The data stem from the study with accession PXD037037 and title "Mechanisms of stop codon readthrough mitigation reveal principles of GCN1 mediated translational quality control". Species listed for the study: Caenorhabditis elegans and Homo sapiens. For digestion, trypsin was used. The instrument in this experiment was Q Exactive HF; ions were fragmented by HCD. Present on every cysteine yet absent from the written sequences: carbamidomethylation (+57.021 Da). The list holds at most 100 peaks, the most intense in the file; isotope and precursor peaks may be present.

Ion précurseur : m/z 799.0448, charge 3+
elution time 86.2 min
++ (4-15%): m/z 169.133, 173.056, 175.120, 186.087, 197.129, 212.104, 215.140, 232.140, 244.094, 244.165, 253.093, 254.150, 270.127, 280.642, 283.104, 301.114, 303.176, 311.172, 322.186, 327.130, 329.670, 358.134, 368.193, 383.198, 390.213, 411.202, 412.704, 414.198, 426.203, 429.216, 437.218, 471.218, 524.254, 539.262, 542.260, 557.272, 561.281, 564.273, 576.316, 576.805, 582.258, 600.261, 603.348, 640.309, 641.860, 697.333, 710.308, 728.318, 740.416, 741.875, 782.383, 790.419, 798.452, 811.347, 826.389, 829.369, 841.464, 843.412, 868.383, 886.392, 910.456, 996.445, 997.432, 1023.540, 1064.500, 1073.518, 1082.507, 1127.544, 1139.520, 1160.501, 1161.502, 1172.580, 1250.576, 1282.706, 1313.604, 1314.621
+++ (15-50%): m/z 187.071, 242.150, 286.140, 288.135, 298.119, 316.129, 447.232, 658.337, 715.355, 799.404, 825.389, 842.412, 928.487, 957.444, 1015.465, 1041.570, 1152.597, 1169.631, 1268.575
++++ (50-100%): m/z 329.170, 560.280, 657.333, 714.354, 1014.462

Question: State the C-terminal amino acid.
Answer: Arginine, written R.

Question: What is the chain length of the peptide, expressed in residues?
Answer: The peptide is 26 residues long.

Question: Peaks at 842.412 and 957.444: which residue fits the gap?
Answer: Measured gap 115.032 versus residue mass 115.027: a match to aspartate (D).

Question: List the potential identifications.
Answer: GALGDQGETGPVGEIGDQGPP(ox)GSAGR
Confidence: high

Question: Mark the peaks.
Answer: 175.120 y1, 232.140 y2, 303.176 y3, 390.213 y4, 447.232 y5, 560.280 y6, 280.642 y6++, 657.333 y7, 329.170 y7++, 714.354 y8, 842.412 y9, 957.444 y10, 1014.462 y11, 1127.544 y12, 564.273 y12++, 1313.604 y14, 242.150 b3, 414.198 b5, 542.260 b6, 728.318 b8, 829.369 b9, 886.392 b10, 1082.507 b12, 1139.520 b13, 1268.575 b14, 429.216 y5-H2O, 640.309 y7-NH3, 697.333 y8-NH3, 825.389 y9-NH3, 412.704 y9-H2O++, 996.445 y11-H2O, 997.432 y11-NH3, 524.254 b6-H2O, 582.258 b7-NH3, 710.308 b8-H2O, 811.347 b9-H2O, 868.383 b10-H2O, 1064.500 b12-H2O, 1250.576 b14-H2O, 169.133 int PV-CO, 173.056 int GD, 186.087 int QG, 187.071 int GE, 197.129 int PV, 244.094 int DQ, 254.150 int GPV, 286.140 int LGD, 301.114 int GDQ, 311.172 int GPVG, 358.134 int GDQG, 329.670 y7++ iso1, 561.281 y6 iso1, 658.337 y7 iso1, 715.355 y8 iso1, 826.389 y9-NH3 iso1, 843.412 y9 iso1, 1015.465 y11 iso1